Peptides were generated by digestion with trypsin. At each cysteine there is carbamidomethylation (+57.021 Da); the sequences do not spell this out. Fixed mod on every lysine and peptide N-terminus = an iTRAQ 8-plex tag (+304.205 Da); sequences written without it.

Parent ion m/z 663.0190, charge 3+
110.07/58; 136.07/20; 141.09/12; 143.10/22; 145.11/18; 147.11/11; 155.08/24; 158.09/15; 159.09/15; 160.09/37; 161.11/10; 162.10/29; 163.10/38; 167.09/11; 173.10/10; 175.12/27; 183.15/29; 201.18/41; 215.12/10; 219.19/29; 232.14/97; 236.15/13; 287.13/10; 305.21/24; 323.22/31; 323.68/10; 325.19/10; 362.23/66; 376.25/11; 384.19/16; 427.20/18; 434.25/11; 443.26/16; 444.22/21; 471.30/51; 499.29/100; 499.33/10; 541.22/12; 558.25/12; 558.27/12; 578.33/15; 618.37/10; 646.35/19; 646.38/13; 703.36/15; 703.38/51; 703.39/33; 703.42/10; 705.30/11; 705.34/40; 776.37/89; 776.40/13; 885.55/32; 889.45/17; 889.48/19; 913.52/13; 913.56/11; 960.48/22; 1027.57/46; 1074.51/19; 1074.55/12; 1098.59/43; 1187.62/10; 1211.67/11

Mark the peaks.
| m/z | ion |
|---|---|
| 175.12 | y1 +R |
| 232.14 | y2 +G |
| 444.22 | y4 +PD |
| 558.27 | y5 +N |
| 705.34 | y6 +F |
| 776.37 | y7 +A |
| 889.45 | y8 +L |
| 960.48 | y9 +A |
| 1074.55 | y10 +N |
| 1187.62 | y11 +I |
| 362.23 | b1 +G |
| 499.29 | b2 +H |
| 646.35 | b3 +F |
| 323.68 | b3(2+) |
| 703.38 | b4 +G |
| 913.52 | b6 +PI |
| 1027.57 | b7 +N |
| 1098.59 | b8 +A |
| 1211.67 | b9 +L |
| 158.09 | y1-NH3 |
| 427.20 | y4-NH3 |
| 471.30 | a2 |
| 618.37 | a3 |
| 325.19 | int(PIN) |
| 110.07 | H immonium |
| 305.21 | cleaved tag |

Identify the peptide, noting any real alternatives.
GHFGPINALAFNPDGR, secure

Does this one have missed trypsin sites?
Count: 0.